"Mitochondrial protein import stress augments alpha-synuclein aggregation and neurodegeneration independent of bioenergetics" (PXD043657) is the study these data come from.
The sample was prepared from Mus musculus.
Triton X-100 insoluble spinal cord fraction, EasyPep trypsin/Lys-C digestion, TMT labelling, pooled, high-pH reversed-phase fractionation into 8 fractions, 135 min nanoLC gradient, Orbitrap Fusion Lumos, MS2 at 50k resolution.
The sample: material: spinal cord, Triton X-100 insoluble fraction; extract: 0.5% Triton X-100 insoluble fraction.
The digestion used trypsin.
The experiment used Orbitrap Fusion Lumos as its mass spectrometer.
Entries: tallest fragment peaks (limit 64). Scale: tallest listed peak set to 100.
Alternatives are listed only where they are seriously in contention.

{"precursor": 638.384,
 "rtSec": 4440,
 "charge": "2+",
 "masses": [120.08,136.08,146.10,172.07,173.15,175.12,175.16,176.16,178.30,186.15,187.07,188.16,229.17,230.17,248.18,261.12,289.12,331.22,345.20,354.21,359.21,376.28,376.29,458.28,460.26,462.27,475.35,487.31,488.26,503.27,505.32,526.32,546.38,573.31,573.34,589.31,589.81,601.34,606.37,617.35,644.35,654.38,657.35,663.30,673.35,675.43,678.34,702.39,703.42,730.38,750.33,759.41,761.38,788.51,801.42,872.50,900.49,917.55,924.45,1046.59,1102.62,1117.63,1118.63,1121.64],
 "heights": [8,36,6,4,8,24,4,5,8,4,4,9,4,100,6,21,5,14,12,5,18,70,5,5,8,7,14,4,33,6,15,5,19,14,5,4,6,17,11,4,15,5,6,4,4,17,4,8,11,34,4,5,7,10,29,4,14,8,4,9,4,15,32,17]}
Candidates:
1. (tmt)-EEIEAVK(tmt) (70%)
2. (tmt)-EELEAVK(tmt) (25%)
Measured neutral mass: 1274.753 Da
Ion assignments (top candidate):
ion	m/z
tag ion	230.17
a1	331.22
b1	359.21
y1	376.28
a2	460.26
y2	475.35
b2	488.26
y3	546.38
a3	573.34
b3	601.34
y4	675.43
a4	702.39
b4	730.38
y5	788.51
b5	801.42
a6	872.50
b6	900.49
y6	917.55